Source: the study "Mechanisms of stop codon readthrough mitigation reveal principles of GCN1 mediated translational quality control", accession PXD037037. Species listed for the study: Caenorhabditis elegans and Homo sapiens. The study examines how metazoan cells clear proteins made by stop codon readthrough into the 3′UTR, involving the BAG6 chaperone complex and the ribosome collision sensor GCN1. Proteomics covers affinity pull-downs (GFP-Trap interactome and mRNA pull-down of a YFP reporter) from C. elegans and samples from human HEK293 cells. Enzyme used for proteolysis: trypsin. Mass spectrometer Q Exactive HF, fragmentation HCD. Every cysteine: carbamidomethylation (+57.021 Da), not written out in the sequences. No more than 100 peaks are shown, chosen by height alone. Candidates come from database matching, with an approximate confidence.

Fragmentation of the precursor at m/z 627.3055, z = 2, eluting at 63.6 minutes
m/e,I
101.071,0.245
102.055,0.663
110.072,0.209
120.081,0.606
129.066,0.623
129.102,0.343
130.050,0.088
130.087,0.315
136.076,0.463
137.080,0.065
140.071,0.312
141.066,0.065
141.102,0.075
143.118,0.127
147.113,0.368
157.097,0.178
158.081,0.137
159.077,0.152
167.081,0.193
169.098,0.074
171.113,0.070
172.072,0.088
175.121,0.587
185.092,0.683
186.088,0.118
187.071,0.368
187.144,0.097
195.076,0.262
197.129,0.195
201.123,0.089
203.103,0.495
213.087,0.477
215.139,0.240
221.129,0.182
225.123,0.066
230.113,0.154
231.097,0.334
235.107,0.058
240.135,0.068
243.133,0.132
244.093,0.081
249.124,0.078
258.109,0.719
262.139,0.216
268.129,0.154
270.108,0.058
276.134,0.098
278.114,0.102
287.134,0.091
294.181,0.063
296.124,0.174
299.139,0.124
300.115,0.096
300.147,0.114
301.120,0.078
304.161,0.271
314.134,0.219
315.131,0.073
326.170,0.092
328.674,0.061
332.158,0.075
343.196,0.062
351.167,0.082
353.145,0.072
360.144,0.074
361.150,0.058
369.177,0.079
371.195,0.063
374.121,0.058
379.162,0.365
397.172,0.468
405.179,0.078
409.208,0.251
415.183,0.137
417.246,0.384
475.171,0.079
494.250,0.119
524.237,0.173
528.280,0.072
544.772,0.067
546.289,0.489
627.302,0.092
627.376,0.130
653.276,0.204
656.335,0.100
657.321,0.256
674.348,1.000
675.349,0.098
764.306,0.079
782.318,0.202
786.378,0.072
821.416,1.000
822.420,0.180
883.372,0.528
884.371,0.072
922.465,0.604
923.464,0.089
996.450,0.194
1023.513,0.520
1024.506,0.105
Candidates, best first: {"ETTTFQEIER": 0.99}
PTMs: none; Calculated monoisotopic mass: 1252.5935 Da; Precursor error: +2.3 ppm; Explained intensity: 42%; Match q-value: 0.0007; From protein: Puromycin-sensitive aminopeptidase (pam-1, Q4TT88); Location: 794-803; Observed mass: 1252.596 Da
Explained peaks: 101.071 is imm(Q), 102.055 is a1, 120.081 is imm(F), 175.121 is y1, 203.103 is a2, 213.087 is b2-H2O, 231.097 is b2, 287.134 is y2-NH3, 304.161 is y2, 314.134 is b3-H2O, 328.674 is y5-H2O++, 405.179 is internal-FQE, 415.183 is b4-H2O, 417.246 is y3, 528.280 is y4-H2O, 546.289 is y4, 627.302 is p++, 656.335 is y5-H2O, 657.321 is y5-NH3, 674.348 is y5, 675.349 is y5 iso1, 821.416 is y6, 822.420 is y6 iso1, 922.465 is y7, 923.464 is y7 iso1, 1023.513 is y8
Likely also present: AGELTEEDFDK [z=2] - 129.066 is b2, 147.113 is y1, 258.109 is b3, 262.139 is y2, 371.195 is b4, 409.208 is y3, 524.237 is y4, 653.276 is y5, 782.318 is y6, 883.372 is y7, 996.450 is y8